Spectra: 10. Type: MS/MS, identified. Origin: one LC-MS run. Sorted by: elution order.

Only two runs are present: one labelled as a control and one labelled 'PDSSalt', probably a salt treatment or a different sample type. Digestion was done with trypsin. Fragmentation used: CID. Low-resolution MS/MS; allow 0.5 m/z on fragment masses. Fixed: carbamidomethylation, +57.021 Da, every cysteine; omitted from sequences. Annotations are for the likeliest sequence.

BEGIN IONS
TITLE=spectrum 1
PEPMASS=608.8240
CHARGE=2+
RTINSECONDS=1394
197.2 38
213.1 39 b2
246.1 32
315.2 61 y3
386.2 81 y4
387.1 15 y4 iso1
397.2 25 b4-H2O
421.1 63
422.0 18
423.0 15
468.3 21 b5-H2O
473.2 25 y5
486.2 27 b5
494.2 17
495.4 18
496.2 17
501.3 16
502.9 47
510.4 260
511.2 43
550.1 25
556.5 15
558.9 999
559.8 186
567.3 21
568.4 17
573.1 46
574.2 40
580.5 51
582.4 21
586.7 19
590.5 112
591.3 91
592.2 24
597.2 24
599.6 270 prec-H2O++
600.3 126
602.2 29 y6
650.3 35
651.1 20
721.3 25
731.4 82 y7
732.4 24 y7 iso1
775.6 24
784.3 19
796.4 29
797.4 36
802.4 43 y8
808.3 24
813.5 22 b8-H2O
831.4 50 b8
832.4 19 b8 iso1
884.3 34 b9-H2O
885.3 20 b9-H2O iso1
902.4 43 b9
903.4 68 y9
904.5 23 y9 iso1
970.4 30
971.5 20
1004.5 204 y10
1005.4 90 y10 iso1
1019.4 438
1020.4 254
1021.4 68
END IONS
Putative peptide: IVTTAEESAPAK
How sure: secure
Explained intensity: 28%
Residues whose order the peaks leave open: I1-V2, P10-K12

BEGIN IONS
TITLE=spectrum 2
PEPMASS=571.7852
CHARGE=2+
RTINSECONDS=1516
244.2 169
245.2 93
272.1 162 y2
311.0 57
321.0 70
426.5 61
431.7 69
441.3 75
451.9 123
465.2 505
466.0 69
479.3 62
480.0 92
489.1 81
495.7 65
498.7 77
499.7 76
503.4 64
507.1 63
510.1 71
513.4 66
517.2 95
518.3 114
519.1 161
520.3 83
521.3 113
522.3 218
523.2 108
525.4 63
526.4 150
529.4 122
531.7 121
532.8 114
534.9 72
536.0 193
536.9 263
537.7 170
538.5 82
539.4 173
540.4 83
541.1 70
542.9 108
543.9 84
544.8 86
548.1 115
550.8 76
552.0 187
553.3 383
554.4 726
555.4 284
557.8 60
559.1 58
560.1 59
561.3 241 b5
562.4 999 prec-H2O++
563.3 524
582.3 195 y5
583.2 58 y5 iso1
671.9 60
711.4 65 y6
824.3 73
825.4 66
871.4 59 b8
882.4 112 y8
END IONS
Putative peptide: M(+15.99)LGNEPVNPR
How sure: secure
Explained intensity: 20%
Residues whose order the peaks leave open: M1-L2, G3-N4, P6-N8, P9-R10

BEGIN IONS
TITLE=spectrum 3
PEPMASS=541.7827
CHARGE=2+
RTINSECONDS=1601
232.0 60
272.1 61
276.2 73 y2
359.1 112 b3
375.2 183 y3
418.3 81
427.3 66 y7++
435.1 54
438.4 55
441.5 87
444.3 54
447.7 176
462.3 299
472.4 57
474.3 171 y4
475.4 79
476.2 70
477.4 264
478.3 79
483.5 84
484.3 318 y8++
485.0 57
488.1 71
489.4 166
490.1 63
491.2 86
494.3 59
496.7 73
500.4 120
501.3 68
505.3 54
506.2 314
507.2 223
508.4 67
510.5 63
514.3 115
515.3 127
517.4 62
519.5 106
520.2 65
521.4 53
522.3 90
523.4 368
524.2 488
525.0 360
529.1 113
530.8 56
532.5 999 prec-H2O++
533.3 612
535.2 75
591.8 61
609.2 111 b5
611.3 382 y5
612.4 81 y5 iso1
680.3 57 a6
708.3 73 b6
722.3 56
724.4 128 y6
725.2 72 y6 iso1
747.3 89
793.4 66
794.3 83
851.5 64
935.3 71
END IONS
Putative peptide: DNELHVVTR
How sure: secure
Explained intensity: 31%
Residues whose order the peaks leave open: T8-R9

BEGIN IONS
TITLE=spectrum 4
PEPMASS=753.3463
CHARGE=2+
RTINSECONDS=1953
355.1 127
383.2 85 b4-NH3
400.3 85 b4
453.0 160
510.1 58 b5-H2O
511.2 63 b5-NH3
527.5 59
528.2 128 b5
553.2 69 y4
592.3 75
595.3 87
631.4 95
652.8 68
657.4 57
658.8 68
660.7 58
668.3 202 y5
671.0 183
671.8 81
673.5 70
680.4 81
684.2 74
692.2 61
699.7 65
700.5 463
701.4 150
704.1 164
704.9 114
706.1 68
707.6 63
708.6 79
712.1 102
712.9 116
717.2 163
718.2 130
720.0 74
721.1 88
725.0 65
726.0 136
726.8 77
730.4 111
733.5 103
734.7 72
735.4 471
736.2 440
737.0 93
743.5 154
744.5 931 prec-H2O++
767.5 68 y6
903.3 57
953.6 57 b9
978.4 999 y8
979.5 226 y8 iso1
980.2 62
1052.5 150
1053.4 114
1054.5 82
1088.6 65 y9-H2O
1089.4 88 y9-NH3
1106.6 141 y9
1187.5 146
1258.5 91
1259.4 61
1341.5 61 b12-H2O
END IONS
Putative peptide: QDGVQPNVDEYNK
How sure: secure
Explained intensity: 37%
Residues whose order the peaks leave open: Q1-V4, P6-N7, E10-K13

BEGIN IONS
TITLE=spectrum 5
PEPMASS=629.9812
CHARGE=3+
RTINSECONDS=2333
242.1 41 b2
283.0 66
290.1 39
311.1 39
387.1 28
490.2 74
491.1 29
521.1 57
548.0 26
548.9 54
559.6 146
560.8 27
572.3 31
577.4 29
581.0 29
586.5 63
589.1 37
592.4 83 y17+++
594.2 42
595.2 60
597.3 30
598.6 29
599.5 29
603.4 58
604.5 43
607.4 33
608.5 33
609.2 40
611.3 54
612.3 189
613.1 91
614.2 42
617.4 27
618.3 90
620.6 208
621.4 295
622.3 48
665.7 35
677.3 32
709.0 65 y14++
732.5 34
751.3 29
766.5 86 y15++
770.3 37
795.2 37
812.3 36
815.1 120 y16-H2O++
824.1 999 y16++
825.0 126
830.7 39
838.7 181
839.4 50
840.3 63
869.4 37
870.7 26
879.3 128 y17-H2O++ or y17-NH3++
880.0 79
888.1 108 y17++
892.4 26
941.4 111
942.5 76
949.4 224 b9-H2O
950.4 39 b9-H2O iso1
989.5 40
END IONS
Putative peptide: IQDDSLTGHTSSVDIATK
How sure: probable
Explained intensity: 36%
Residues whose order the peaks leave open: S5-K18

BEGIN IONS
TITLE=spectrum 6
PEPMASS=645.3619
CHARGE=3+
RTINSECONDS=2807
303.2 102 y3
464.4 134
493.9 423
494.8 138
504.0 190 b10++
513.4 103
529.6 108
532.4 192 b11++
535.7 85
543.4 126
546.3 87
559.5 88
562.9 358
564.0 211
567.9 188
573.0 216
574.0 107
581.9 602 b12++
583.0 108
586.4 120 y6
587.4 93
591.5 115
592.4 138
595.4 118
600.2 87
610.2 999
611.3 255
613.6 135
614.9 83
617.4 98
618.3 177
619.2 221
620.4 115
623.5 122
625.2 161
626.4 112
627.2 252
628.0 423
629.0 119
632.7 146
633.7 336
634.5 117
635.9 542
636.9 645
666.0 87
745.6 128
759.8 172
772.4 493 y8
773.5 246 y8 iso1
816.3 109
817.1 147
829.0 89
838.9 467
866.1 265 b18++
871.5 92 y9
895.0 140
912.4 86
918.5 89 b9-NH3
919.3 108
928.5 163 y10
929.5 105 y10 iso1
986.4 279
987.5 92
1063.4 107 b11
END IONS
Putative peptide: TPVHTIATNAGVEGAVIVGK
How sure: probable
Explained intensity: 22%
Residues whose order the peaks leave open: T1-A10, E13-G14, A15-I17, G19-K20

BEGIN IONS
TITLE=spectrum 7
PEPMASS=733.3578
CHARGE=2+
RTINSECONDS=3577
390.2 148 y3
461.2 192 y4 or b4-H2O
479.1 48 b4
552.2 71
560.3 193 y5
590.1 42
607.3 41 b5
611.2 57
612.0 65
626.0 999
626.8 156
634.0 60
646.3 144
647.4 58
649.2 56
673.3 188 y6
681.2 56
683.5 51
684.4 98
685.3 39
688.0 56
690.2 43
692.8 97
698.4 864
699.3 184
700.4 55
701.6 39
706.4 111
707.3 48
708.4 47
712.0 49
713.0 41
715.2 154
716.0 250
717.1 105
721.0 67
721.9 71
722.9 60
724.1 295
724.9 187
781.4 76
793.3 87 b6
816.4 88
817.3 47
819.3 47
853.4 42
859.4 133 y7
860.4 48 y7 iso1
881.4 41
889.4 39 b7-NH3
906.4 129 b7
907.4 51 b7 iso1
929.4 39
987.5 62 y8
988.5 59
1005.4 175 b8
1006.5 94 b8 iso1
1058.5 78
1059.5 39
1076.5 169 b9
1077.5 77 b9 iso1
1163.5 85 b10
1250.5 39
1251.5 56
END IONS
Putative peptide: DEYAQWIVASQR
How sure: secure
Explained intensity: 27%
Residues whose order the peaks leave open: D1-A4, Q11-R12

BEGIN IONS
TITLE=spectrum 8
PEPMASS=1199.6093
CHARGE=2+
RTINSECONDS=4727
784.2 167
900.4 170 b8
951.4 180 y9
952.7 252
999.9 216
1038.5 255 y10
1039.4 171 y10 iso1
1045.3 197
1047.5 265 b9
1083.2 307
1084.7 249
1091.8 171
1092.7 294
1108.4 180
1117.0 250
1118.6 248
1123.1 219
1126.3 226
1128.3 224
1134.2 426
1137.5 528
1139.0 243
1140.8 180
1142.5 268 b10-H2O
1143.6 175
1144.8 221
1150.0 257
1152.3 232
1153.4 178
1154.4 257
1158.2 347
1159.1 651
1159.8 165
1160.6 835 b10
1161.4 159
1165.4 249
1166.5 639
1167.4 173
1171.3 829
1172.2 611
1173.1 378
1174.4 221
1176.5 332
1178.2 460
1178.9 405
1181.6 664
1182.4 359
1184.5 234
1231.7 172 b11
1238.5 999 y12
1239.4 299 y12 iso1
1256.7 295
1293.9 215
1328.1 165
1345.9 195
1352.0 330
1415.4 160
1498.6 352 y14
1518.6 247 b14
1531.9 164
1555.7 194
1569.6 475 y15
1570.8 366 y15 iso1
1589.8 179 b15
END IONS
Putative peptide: KLTDEEIAFIAESAANYSNLAK
How sure: probable
Explained intensity: 27%
Residues whose order the peaks leave open: K1-I7, N16-K22

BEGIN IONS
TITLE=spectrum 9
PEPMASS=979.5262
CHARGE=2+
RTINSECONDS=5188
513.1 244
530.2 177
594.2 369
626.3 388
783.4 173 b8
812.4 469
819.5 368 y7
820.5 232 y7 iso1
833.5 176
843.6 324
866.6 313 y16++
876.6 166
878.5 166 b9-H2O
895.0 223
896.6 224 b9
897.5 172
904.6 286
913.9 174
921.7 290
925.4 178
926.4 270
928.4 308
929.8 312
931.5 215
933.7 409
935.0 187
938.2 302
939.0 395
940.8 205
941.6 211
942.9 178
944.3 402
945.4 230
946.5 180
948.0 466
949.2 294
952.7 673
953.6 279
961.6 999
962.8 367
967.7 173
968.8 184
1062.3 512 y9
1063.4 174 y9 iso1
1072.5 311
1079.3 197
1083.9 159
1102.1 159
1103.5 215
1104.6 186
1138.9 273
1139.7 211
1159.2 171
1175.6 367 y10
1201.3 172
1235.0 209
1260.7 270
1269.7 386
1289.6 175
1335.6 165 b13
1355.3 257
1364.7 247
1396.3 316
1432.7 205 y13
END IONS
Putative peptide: IIADIGSLLDQPVVDFDK
How sure: probable
Explained intensity: 16%
Residues whose order the peaks leave open: A3-I5, G6-L8, D10-Q11, P12-V13, V14-K18

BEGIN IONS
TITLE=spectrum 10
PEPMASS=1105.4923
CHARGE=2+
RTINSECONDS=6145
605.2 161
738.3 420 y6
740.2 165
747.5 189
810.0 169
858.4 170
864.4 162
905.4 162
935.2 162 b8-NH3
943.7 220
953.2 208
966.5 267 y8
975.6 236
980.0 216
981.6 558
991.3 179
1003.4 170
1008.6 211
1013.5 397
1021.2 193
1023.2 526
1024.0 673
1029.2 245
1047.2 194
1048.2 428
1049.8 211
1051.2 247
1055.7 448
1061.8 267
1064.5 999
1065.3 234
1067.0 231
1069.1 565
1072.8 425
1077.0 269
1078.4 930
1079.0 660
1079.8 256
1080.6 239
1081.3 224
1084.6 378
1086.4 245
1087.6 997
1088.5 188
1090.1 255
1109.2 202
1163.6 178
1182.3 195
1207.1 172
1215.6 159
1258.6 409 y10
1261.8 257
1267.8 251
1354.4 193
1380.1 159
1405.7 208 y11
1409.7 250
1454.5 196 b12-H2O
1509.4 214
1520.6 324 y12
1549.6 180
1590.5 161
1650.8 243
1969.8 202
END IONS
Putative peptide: IQGDFEDFYEDIFDELSK
How sure: probable
Explained intensity: 10%
Residues whose order the peaks leave open: I1-E6, Y9-E10, D11-I12, F13-K18